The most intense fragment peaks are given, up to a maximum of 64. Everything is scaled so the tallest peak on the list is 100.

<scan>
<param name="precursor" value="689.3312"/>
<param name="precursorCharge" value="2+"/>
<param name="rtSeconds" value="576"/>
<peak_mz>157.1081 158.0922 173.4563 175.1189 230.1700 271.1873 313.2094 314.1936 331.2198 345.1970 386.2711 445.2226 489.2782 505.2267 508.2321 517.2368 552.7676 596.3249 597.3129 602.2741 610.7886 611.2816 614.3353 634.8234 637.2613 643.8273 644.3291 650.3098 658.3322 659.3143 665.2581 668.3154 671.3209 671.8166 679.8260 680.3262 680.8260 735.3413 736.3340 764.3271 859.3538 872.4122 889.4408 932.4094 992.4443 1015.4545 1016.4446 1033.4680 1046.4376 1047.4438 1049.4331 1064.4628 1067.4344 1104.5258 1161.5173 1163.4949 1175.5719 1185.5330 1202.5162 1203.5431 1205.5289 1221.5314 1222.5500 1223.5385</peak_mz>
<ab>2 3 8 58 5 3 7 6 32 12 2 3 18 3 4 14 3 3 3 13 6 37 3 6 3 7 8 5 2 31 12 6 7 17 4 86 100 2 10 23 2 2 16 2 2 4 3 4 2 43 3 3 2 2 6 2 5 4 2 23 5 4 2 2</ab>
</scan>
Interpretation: [+229.1629]-DC[+57.0215]C[+57.0215]VPADRR 99%
Modified residues: a TMT 6/10/11-plex tag on the N-terminus, carbamidomethylation on C2 and carbamidomethylation on C3
Formula: C51[13C]4H93N18[15N]O18S2
Theoretical neutral mass: 1376.6492 Da
Precursor mass error: -1.0 ppm
Backbone bonds with an ion: 7 of 8
Source protein: Beta-defensin 126 (DEFB126, Q9BYW3)
Neutral mass: 1376.648 Da
Order not fixed by the main ion series: P5-A6
Peak annotations:
157.1081 → y1-18
158.0922 → y1-17
175.1189 → y1
230.1700 → cleaved tag
313.2094 → y2-18
314.1936 → y2-17
331.2198 → y2
345.1970 → b1
505.2267 → b2
508.2321 → y8-18^2+
517.2368 → y8^2+
596.3249 → y5-18
597.3129 → y5-17
602.2741 → b8^2+
614.3353 → y5
637.2613 → a3
665.2581 → b3
680.3262 → parent-18^2+
680.8260 → parent-18^2+ 13C
736.3340 → a4
764.3271 → b4
932.4094 → b6
1015.4545 → y8-18
1016.4446 → y8-17
1033.4680 → y8
1047.4438 → b7
1185.5330 → b8-18
1203.5431 → b8
Probably mixed in: [+229.1629]-RQEMDSQVR (2+, m/z 689.36): y4 489.2782, y6 735.3413, b5 889.4408, y8 992.4443, b7 1104.5258

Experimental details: Derived from Homo sapiens. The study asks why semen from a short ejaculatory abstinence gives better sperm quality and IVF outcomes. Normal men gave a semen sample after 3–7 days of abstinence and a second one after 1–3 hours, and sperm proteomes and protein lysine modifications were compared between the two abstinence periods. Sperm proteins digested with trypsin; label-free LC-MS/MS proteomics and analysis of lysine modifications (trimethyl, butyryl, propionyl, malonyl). Sample conditions: material: sperm from semen; clinical group: normal. The protease here was trypsin. The peptide ions were fragmented by HCD; the mass spectrometer was Orbitrap Fusion.